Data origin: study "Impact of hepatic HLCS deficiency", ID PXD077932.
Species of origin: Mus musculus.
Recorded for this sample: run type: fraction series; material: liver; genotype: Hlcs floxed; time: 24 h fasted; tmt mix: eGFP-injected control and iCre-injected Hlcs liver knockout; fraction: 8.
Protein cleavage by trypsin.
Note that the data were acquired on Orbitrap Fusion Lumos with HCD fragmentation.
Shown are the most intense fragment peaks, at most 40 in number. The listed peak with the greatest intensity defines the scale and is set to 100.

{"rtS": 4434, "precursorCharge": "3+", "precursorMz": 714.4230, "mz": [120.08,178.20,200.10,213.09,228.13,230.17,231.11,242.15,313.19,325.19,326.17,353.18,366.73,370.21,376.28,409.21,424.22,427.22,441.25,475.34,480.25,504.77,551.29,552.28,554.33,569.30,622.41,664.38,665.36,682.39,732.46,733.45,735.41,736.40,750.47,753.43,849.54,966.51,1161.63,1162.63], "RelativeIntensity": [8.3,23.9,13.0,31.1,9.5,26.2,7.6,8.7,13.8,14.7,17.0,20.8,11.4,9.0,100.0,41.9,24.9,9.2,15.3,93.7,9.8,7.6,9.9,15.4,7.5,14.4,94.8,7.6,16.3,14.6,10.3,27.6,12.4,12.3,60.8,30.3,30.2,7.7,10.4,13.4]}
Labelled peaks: 376.28: y1 +K[TMT6plex], 475.34: y2 +V, 622.41: y3 +F, 750.47: y4 +Q, 849.54: y5 +V, 200.10: b2 +QA, 370.21: b4 +GL, 441.25: b5 +A, 569.30: b6 +Q, 682.39: b7 +I, 753.43: b8 +A, 732.46: y4-H2O, 733.45: y4-NH3, 353.18: b4-NH3, 424.22: b5-NH3, 551.29: b6-H2O, 552.28: b6-NH3, 664.38: b7-H2O, 665.36: b7-NH3, 735.41: b8-H2O, 736.40: b8-NH3, 1161.63: b12-H2O, 213.09: internal-PD, 228.13: internal-VQ, 242.15: internal-QI, 313.19: internal-LAQ, 326.17: internal-PDL, 427.22: internal-PDLT, 120.08: imm. F, 230.17: cleaved tag, 1162.63: b12-H2O 13C
Hits:
#1 QAGLAQIAPDLTLVQFVK[TMT6plex] 99%
Modified residues: a TMT 6/10/11-plex tag on K18
Theoretical neutral mass: 2140.2459 Da
Explained intensity: 86%
Source protein: Solute carrier organic anion transporter family member 2B1 (Slco2b1, Q8BXB6)
Measured neutral mass: 2140.247 Da